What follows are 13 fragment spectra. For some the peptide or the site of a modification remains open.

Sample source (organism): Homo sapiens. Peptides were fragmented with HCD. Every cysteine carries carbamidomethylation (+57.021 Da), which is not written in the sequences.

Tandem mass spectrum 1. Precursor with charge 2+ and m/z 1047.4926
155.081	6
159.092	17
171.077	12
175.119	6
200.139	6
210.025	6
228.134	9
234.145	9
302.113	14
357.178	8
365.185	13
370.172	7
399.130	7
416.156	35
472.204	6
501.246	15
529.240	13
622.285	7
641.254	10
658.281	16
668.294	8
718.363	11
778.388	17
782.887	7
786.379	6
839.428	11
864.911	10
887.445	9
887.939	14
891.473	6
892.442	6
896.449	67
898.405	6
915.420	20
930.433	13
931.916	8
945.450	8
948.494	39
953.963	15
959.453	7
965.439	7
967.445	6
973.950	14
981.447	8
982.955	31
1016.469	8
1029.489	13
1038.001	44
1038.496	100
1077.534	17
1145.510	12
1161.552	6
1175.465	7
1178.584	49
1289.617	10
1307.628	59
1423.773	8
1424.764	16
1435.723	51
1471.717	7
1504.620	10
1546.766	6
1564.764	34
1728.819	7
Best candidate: WDNLEKETEGLRQEMSK isolated at M+1, probability 90%
Marked peaks: {"234.145": "y2", "365.185": "y3", "622.285": "y5", "778.388": "y6", "891.473": "y7", "948.494": "y8", "1077.534": "y9", "1178.584": "y10", "1307.628": "y11", "1435.723": "y12", "718.363": "y12++", "1564.764": "y13", "782.887": "y13++", "839.428": "y14++", "896.449": "y15++", "953.963": "y16++", "302.113": "b2", "416.156": "b3", "529.240": "b4", "658.281": "b5", "786.379": "b6", "915.420": "b7", "1016.469": "b8", "1145.510": "b9", "1471.717": "b12", "1728.819": "b14", "864.911": "b14++", "930.433": "b15++", "973.950": "b16++", "1161.552": "y10-NH3", "1289.617": "y11-H2O", "1546.766": "y13-H2O", "887.445": "y15-H2O++", "887.939": "y15-NH3++", "945.450": "y16-NH3++", "399.130": "b3-NH3", "641.254": "b5-NH3", "965.439": "b16-NH3++", "501.246": "a4", "1038.001": "precursor-H2O++", "1038.496": "precursor-NH3++", "200.139": "int NL-CO", "228.134": "int NL", "357.178": "int NLE", "472.204": "int DNLE", "159.092": "imm. W"}

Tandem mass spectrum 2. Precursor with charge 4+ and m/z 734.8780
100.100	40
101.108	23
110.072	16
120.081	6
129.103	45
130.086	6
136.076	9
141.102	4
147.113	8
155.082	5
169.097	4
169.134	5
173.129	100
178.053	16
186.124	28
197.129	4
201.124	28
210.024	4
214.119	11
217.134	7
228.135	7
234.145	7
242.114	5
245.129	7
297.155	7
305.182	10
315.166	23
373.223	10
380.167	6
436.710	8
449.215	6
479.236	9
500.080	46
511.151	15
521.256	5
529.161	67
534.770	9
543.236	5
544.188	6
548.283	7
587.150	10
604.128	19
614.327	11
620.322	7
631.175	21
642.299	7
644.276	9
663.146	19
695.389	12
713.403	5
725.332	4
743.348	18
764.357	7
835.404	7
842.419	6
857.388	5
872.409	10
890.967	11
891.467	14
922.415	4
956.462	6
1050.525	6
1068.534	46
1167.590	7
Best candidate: SLNVTYGGHQVPGSPFKVPVHDVTDASK, probability 90%
Marked peaks: {"147.113": "y1", "234.145": "y2", "305.182": "y3", "521.256": "y5", "620.322": "y6", "872.409": "y8", "436.710": "y8++", "1068.534": "y10", "534.770": "y10++", "890.967": "y17++", "201.124": "b2", "315.166": "b3", "129.103": "y1-H2O", "130.086": "y1-NH3", "1050.525": "y10-H2O", "297.155": "b3-H2O", "173.129": "a2", "242.114": "int PGS", "373.223": "int PFK", "380.167": "int GGHQ", "449.215": "int PVHD", "548.283": "int PVHDV", "614.327": "int PGSPFK", "101.108": "imm. K", "110.072": "imm. H", "120.081": "imm. F", "136.076": "imm. Y", "891.467": "y17++ iso1"}

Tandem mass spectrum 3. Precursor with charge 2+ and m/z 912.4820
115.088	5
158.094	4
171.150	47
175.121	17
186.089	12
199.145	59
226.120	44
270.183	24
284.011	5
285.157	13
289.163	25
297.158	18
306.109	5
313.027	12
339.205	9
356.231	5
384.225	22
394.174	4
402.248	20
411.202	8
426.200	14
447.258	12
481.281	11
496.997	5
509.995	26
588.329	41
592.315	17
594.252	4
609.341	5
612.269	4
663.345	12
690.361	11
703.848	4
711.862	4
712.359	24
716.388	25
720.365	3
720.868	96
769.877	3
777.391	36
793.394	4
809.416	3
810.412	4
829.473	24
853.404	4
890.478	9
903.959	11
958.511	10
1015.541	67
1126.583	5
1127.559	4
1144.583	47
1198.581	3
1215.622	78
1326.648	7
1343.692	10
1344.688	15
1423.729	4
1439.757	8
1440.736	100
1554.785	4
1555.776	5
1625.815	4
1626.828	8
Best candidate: VVANPQAEGQ[Deamidated]LQWLNR, probability 99%
Marked peaks: {"175.121": "y1", "289.163": "y2", "402.248": "y3", "588.329": "y4", "716.388": "y5", "829.473": "y6", "958.511": "y7", "1015.541": "y8", "1144.583": "y9", "1215.622": "y10", "1343.692": "y11", "1440.736": "y12", "720.868": "y12++", "1554.785": "y13", "1625.815": "y14", "199.145": "b2", "270.183": "b3", "384.225": "b4", "481.281": "b5", "609.341": "b6", "809.416": "b8", "158.094": "y1-NH3", "1126.583": "y9-H2O", "1127.559": "y9-NH3", "1198.581": "y10-NH3", "1326.648": "y11-NH3", "711.862": "y12-H2O++", "712.359": "y12-NH3++", "592.315": "b6-NH3", "663.345": "b7-NH3", "171.150": "a2", "356.231": "a4", "903.959": "precursor-NH3++", "186.089": "int AN", "226.120": "int PQ", "285.157": "int VAN", "297.158": "int PQA", "411.202": "int ANPQ", "426.200": "int PQAE", "612.269": "int PQAEGQ[Deamidated]", "1344.688": "y11 iso1", "1555.776": "y13 iso1", "1626.828": "y14 iso1"}

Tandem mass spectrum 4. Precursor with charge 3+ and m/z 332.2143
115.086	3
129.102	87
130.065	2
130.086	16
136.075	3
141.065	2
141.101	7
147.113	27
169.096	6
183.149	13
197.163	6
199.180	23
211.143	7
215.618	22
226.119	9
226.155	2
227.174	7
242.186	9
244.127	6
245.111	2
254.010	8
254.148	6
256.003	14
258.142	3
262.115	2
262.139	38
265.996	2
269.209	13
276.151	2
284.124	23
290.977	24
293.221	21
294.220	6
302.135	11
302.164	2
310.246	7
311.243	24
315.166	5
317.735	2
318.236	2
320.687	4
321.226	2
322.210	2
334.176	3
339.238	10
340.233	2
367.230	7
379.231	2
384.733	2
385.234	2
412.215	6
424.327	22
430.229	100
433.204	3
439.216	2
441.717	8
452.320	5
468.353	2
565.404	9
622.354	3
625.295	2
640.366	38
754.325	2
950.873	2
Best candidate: LLKPLPADK, probability 99%
Marked peaks: {"147.113": "y1", "262.139": "y2", "430.229": "y4", "215.618": "y4++", "640.366": "y6", "320.687": "y6++", "384.733": "y7++", "227.174": "b2", "452.320": "b4", "565.404": "b5", "129.102": "y1-H2O", "130.086": "y1-NH3", "244.127": "y2-H2O", "245.111": "y2-NH3", "315.166": "y3-H2O", "412.215": "y4-H2O", "622.354": "y6-H2O", "199.180": "a2", "424.327": "a4", "141.101": "int PA-CO", "169.096": "int PA", "183.149": "int PL-CO", "211.143": "int PL", "226.155": "int KP", "242.186": "int LK", "284.124": "int PAD", "339.238": "int LKP", "379.231": "int PLPA"}

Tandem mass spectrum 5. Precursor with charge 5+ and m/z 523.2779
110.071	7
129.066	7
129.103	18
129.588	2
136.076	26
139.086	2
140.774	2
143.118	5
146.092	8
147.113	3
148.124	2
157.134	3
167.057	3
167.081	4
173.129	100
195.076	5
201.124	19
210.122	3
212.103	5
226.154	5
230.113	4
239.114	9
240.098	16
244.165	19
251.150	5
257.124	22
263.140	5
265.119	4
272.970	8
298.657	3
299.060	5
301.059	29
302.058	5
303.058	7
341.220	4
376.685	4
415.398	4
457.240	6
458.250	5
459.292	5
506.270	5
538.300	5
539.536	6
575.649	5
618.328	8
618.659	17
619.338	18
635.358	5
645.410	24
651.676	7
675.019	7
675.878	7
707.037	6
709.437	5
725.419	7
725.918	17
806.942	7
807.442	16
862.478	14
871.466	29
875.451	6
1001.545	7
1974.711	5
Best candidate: SLQQPSTQEYVLHVYEHLSKPK isolated at M+1, probability 90%
Marked peaks: {"147.113": "y1", "244.165": "y2", "459.292": "y4", "709.437": "y6", "1001.545": "y8", "619.338": "y10++", "675.878": "y11++", "725.419": "y12++", "806.942": "y13++", "538.300": "y13+++", "871.466": "y14++", "201.124": "b2", "457.240": "b4", "129.103": "y1-H2O", "226.154": "y2-H2O", "173.129": "a2", "212.103": "int TQ-H2O", "230.113": "int TQ", "251.150": "int LH", "257.124": "int QQ", "263.140": "int YV", "110.071": "imm. H", "136.076": "imm. Y", "725.918": "y12++ iso1", "807.442": "y13++ iso1"}

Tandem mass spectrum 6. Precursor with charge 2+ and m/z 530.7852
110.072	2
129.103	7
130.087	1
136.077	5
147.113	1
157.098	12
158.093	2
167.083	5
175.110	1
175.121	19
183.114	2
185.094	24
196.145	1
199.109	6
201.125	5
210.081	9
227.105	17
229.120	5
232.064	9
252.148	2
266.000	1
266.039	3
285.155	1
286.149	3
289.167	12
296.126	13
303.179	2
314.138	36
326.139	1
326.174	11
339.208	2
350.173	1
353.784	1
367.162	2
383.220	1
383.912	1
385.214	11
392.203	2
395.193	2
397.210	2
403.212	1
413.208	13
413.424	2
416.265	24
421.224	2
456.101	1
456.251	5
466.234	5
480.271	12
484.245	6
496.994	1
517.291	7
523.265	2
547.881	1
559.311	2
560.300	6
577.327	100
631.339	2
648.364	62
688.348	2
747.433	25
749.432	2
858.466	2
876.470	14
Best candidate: SPEVAPPAHR, probability 99%
Marked peaks: {"175.121": "y1", "383.220": "y3", "480.271": "y4", "577.327": "y5", "289.167": "y5++", "648.364": "y6", "747.433": "y7", "876.470": "y8", "185.094": "b2", "314.138": "b3", "413.208": "b4", "484.245": "b5", "158.093": "y1-NH3", "560.300": "y5-NH3", "631.339": "y6-NH3", "858.466": "y8-H2O", "167.083": "b2-H2O", "296.126": "b3-H2O", "395.193": "b4-H2O", "466.234": "b5-H2O", "157.098": "a2", "385.214": "a4", "456.251": "a5", "199.109": "int PE-CO", "201.125": "int EV-CO", "227.105": "int PE", "229.120": "int EV", "326.174": "int PEV", "397.210": "int PEVA", "403.212": "int PPAH", "110.072": "imm. H"}

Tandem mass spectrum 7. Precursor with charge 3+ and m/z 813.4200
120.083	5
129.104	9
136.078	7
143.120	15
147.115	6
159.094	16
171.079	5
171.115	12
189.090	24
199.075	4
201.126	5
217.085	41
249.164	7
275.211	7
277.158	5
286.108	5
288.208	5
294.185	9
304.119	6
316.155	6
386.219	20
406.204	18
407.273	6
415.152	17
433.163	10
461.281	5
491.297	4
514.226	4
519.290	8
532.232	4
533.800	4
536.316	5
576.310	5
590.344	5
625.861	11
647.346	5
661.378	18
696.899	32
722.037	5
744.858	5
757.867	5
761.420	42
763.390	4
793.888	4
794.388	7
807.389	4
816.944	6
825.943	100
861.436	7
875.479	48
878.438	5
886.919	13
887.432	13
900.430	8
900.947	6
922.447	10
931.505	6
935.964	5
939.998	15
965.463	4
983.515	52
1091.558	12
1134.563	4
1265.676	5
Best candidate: KKSESEVEEAAAIIAQRPDNPR, probability 90%
Marked peaks: {"386.219": "y3", "533.800": "y9++", "590.344": "y10++", "625.861": "y11++", "661.378": "y12++", "696.899": "y13++", "761.420": "y14++", "825.943": "y15++", "875.479": "y16++", "939.998": "y17++", "983.515": "y18++", "1091.558": "y20++", "129.104": "b2++", "816.944": "y15-H2O++", "189.090": "int SE-CO", "199.075": "int SE-H2O", "217.085": "int SE", "286.108": "int SES-H2O", "304.119": "int SES", "316.155": "int SEV", "433.163": "int SESE"}

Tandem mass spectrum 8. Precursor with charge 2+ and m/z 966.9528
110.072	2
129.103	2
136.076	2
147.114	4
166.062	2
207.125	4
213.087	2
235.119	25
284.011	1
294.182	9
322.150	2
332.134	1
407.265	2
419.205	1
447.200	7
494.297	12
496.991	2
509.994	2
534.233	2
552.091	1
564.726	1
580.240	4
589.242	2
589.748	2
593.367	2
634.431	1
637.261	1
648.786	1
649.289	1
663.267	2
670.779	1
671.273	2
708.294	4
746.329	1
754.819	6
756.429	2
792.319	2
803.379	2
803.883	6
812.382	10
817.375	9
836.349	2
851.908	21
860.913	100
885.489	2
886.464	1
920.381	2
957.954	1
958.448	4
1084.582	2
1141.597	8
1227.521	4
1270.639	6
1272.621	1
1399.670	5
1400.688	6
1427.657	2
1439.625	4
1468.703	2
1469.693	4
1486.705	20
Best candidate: PDPHSEEGAQEYVSLFK, probability 99%
Marked peaks: {"147.114": "y1", "294.182": "y2", "407.265": "y3", "494.297": "y4", "593.367": "y5", "756.429": "y6", "885.489": "y7", "1084.582": "y9", "1141.597": "y10", "1270.639": "y11", "1399.670": "y12", "1486.705": "y13", "812.382": "y14++", "860.913": "y15++", "213.087": "b2", "447.200": "b4", "534.233": "b5", "663.267": "b6", "792.319": "b7", "920.381": "b9", "589.242": "b11++", "670.779": "b12++", "1439.625": "b13", "129.103": "y1-H2O", "1468.703": "y13-H2O", "1469.693": "y13-NH3", "803.379": "y14-H2O++", "803.883": "y14-NH3++", "851.908": "y15-H2O++", "580.240": "b11-H2O++", "754.819": "b14-H2O++", "419.205": "a4", "957.954": "precursor-H2O++", "958.448": "precursor-NH3++", "207.125": "int PH-CO", "235.119": "int PH", "322.150": "int PHS", "637.261": "int PHSEEG", "110.072": "imm. H", "136.076": "imm. Y", "589.748": "b11++ iso1"}

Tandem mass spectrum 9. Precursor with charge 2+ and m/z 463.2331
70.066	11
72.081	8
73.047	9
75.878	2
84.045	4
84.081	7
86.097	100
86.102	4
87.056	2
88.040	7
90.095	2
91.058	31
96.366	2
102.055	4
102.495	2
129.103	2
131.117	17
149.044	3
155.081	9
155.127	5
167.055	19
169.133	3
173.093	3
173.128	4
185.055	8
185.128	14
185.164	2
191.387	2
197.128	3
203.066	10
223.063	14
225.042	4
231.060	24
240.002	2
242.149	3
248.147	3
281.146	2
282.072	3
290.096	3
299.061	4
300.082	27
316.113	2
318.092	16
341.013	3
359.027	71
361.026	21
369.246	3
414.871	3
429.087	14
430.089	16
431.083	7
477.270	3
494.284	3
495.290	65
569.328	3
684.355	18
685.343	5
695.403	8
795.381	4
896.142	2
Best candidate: [Acetyl]-AKDGPPDLA, probability 60%
Marked peaks: {"242.149": "b2", "185.128": "y2-H2O", "795.381": "y8-NH3", "70.066": "imm. P", "84.081": "imm. K-NH3", "86.097": "imm. L/I", "88.040": "imm. D"}

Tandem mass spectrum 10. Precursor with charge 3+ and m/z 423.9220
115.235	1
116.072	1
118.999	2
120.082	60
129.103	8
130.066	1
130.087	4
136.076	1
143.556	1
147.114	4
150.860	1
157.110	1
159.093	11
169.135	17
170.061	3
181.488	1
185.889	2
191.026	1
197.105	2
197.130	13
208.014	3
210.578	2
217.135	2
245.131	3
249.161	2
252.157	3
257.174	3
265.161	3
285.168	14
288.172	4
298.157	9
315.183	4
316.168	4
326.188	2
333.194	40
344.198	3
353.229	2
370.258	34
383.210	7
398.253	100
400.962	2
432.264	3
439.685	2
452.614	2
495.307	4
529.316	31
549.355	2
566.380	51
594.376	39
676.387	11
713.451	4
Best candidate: RGALPVFPVWK, probability 99%
Marked peaks: {"147.114": "y1", "333.194": "y2", "432.264": "y3", "529.316": "y4", "265.161": "y4++", "676.387": "y5", "285.168": "b3", "398.253": "b4", "495.307": "b5", "594.376": "b6", "129.103": "y1-H2O", "130.087": "y1-NH3", "315.183": "y2-H2O", "316.168": "y2-NH3", "197.105": "b2-NH3", "257.174": "a3", "370.258": "a4", "566.380": "a6", "169.135": "int PV-CO", "197.130": "int PV", "217.135": "int FP-CO", "245.131": "int FP", "344.198": "int PVF", "383.210": "int PVW", "120.082": "imm. F", "159.093": "imm. W"}

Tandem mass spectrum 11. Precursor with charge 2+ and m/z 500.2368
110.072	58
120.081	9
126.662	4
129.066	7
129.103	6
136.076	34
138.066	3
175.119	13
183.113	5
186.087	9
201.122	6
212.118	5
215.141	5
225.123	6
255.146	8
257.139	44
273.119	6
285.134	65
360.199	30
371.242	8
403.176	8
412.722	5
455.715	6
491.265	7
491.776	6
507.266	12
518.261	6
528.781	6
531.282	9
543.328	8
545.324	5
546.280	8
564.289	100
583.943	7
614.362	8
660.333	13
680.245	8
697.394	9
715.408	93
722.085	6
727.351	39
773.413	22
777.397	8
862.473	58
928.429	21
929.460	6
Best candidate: HM[Oxidation]TNEPVR, probability 85%
Marked peaks: {"175.119": "y1", "371.242": "y3", "110.072": "imm. H"}

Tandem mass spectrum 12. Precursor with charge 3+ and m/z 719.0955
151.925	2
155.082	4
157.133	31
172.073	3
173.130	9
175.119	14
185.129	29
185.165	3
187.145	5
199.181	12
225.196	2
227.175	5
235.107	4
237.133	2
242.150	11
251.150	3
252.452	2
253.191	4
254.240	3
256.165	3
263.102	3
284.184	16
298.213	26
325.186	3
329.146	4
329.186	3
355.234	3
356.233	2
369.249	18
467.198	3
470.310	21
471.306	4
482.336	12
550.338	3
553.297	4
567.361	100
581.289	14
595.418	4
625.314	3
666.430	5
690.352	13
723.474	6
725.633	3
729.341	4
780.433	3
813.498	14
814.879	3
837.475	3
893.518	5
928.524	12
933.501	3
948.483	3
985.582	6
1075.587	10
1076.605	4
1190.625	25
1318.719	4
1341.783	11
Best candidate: ALLALLQLKDFDFVPPVVR isolated at M+1, probability 90%
Marked peaks: {"175.119": "y1", "470.310": "y4", "567.361": "y5", "284.184": "y5++", "666.430": "y6", "813.498": "y7", "928.524": "y8", "1075.587": "y9", "1190.625": "y10", "1318.719": "y11", "780.433": "y13++", "893.518": "y15++", "985.582": "y17++", "185.129": "b2", "298.213": "b3", "369.249": "b4", "482.336": "b5", "595.418": "b6", "723.474": "b7", "1341.783": "b12", "356.233": "y3-NH3", "550.338": "y5-NH3", "157.133": "a2", "199.181": "int LL-CO", "227.175": "int LL", "235.107": "int DF-CO", "242.150": "int LQ", "263.102": "int DF", "355.234": "int LLQ"}

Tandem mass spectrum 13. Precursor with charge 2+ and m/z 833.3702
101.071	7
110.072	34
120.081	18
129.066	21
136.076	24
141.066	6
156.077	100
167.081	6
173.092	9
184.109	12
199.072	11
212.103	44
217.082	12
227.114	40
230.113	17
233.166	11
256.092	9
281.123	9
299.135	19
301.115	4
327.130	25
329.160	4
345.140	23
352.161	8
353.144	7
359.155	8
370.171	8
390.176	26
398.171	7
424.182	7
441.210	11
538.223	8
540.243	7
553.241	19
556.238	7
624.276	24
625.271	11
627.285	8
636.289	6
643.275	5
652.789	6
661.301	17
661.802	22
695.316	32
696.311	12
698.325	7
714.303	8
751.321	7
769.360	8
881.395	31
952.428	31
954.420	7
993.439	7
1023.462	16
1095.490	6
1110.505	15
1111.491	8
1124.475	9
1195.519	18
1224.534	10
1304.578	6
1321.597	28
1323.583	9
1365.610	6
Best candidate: AGTDPNSAAWAAYYAH, probability 99%
Marked peaks: {"156.077": "y1", "227.114": "y2", "390.176": "y3", "553.241": "y4", "624.276": "y5", "695.316": "y6", "881.395": "y7", "952.428": "y8", "1023.462": "y9", "1110.505": "y10", "1224.534": "y11", "1321.597": "y12", "661.301": "y12++", "129.066": "b2", "230.113": "b3", "345.140": "b4", "556.238": "b6", "643.275": "b7", "714.303": "b8", "1304.578": "y12-NH3", "652.789": "y12-NH3++", "212.103": "b3-H2O", "327.130": "b4-H2O", "424.182": "b5-H2O", "538.223": "b6-H2O", "1095.490": "b12-H2O", "101.071": "a2", "199.072": "int TD-H2O", "217.082": "int TD", "281.123": "int PNS-H2O", "299.135": "int PNS", "329.160": "int AAW", "370.171": "int PNSA", "398.171": "int AYY", "441.210": "int PNSAA", "627.285": "int PNSAAW", "110.072": "imm. H", "136.076": "imm. Y", "661.802": "y12++ iso1"}